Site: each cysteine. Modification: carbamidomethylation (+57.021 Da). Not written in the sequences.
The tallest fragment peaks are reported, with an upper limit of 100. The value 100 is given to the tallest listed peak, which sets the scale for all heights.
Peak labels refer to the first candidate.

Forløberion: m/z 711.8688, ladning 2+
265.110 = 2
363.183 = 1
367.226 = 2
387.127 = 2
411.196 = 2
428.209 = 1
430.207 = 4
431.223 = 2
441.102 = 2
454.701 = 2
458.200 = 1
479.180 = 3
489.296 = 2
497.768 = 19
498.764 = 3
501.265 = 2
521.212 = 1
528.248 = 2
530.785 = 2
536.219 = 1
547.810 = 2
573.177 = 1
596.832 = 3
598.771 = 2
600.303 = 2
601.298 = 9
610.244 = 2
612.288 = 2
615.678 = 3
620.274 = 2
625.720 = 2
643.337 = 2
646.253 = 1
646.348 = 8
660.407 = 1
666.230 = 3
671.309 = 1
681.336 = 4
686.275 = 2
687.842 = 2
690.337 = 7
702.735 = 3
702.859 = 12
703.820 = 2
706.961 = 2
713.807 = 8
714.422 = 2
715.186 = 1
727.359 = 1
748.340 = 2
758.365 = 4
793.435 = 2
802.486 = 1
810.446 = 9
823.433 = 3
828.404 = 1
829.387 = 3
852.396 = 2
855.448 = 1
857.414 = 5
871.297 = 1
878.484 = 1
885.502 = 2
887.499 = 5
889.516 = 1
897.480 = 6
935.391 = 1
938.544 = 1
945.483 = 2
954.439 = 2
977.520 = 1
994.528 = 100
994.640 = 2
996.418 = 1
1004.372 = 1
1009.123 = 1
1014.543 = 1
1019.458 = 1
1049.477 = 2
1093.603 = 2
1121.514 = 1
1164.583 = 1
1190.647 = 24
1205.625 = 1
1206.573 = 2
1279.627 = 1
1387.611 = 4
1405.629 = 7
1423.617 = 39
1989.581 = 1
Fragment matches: y10++ 497.768, y6+ 600.303, y13++ 646.348, precursor-H2O++ 702.859, y8-NH3+ 793.435, y8+ 810.446, b8+ 823.433, y9+ 897.480, b10+ 977.520, y10+ 994.528, y11+ 1093.603, y12+ 1190.647
Top hit: MTPVPSPLPGSSPR (99%)
Calculated monoisotopic mass: 1421.7337 Da
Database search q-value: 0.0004
Protein: Phospholipid-transporting ATPase (PDIGIT_LOCUS1489, A0A9W4U3B6)
Location: 279-292
Protein's organism: Periconia digitata
Precursor neutral mass: 1421.723 Da
Cleavage: one end was not made by the enzyme
Order not shown by the fragments: P7-L8, P9-G10, S11-R14

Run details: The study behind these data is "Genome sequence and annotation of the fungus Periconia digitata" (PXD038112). Species sampled: Periconia digitata. Conditions of this sample: strain: Y3 (CNCM I-4278); material: mycelium. Digest: trypsin. The instrument used was timsTOF Pro.